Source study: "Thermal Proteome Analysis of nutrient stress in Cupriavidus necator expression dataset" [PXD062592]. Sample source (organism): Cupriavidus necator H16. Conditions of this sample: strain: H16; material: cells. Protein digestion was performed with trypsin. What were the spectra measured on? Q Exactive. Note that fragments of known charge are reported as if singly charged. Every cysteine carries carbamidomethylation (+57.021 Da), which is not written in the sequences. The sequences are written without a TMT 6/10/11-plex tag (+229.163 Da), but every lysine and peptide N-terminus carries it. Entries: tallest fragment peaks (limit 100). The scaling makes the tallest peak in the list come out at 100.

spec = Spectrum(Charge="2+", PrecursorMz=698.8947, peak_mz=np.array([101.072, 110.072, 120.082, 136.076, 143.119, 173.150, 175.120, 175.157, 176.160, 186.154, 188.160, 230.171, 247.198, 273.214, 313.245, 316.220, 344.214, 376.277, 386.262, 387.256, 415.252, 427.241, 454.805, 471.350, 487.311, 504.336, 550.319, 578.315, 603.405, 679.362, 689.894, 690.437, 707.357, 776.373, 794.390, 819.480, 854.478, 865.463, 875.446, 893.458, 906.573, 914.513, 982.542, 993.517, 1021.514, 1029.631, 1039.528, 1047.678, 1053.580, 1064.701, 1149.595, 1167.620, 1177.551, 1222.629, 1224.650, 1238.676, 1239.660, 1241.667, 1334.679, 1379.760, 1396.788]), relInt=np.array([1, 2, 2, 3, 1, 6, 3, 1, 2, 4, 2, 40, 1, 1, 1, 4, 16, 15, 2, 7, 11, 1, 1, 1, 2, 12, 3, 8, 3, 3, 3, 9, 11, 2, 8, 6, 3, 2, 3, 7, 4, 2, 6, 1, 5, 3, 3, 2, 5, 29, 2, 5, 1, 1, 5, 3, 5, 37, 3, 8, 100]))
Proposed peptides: {"NAYESVQK": "very high, 99%"}
Mods: only the fixed ones
Theoretical neutral mass: 1395.7764 Da
Bonds covered: 7 of 7
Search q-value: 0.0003
Termini: one end was not made by the enzyme
Order not fixed by the main ion series: none
Peak labels: {"y1 +K": 376.277, "y2 +Q": 504.336, "y3 +V": 603.405, "y4 +S": 690.437, "y5 +E": 819.480, "y6 +Y": 982.542, "y7 +A": 1053.580, "b1 +N": 344.214, "b2 +A": 415.252, "b3 +Y": 578.315, "b4 +E": 707.357, "b5 +S": 794.390, "b6 +V": 893.458, "b7 +Q": 1021.514, "y2-NH3": 487.311, "b5-H2O": 776.373, "b6-H2O": 875.446, "a1": 316.220, "a2": 387.256, "a3": 550.319, "a4": 679.362, "a6": 865.463, "a7": 993.517, "prec-H2O^2": 689.894, "prec": 1396.788, "immonium Q": 101.072, "immonium Y": 136.076, "intact tag": 230.171}